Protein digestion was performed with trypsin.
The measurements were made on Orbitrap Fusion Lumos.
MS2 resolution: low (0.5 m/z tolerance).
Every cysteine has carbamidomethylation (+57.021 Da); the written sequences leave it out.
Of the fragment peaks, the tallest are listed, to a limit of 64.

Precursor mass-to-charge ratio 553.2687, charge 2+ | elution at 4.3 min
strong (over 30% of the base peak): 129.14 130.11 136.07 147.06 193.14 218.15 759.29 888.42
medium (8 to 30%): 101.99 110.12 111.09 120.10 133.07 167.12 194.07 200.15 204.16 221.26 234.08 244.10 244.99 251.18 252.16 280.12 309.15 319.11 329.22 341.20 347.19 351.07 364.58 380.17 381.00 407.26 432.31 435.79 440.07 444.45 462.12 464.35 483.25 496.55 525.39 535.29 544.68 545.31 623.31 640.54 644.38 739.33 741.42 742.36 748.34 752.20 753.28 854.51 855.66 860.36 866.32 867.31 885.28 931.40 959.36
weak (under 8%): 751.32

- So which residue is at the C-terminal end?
  K (lysine).

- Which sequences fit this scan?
  1. CRDLVDEAK - 0.99

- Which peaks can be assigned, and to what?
  129.14: y_1-18 | 133.07: a_1 | 147.06: y_1 | 200.15: y_2-18 | 218.15: y_2 | 347.19: y_3 | 432.31: b_3 | 462.12: y_4 | 545.31: b_4 | 644.38: b_5 | 741.42: b_6-18 | 742.36: b_6-17 | 759.29: b_6 | 888.42: b_7 | 959.36: b_8

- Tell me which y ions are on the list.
  y1, y2, y3 and y4.